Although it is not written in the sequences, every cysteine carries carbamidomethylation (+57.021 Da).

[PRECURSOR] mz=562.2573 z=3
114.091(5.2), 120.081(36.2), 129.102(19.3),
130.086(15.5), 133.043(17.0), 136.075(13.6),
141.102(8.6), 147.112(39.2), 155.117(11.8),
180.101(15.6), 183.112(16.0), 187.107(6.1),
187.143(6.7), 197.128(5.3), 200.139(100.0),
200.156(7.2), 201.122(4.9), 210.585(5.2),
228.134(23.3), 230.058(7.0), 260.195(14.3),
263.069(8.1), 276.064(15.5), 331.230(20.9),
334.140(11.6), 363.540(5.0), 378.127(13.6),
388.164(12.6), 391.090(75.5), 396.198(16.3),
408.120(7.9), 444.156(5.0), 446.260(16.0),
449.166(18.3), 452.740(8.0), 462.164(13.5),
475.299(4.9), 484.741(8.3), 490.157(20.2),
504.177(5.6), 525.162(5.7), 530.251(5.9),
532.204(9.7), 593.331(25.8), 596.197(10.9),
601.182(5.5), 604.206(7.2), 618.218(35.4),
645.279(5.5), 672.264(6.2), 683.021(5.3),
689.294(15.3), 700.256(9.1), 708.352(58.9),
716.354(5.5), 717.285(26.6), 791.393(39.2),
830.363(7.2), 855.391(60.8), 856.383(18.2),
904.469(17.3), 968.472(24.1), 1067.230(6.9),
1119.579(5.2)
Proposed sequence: NICDDVLM(+15.99)DFDALK - 99%
Intensity explained: 77%
Bond coverage: 11 of 13
Residues the ladder does not order: N1-I2
Assignments: {"200.139": "a2", "391.090": "int. CDD", "855.391": "y7", "708.352": "y6", "791.393": "y7-CH4SO", "147.112": "y1", "120.081": "imm. F", "618.218": "b5", "717.285": "b6", "593.331": "y5", "968.472": "y8", "228.134": "b2", "331.230": "y3", "490.157": "int. CDDV", "129.102": "y1-H2O", "449.166": "int. DFDA", "904.469": "y8-CH4SO", "133.043": "imm. C(cam)", "446.260": "y4", "276.064": "int. CD", "130.086": "y1-NH3", "689.294": "a6", "260.195": "y2", "378.127": "int. DFD", "388.164": "b3", "334.140": "int. FDA", "700.256": "b6-NH3", "484.741": "y8++", "263.069": "int. M(+15.99)D", "452.740": "y8-CH4SO++", "830.363": "b7", "525.162": "int. M(+15.99)DFD", "504.177": "int. ICDD", "601.182": "b5-NH3"}

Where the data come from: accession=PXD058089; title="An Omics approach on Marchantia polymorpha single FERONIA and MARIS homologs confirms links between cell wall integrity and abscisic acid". Organism of origin: Marchantia polymorpha. Sample conditions: run type: fraction series; material: thallus with rhizoids; pooled conditions: Tak-1, Tak-2, Mpfer-1, Mpmri-1; extract: strong cation exchange fractionation; fraction: SCX fraction 6. Proteins were proteolysed with trypsin. The instrument in this experiment was Q Exactive Plus; ions were fragmented by HCD.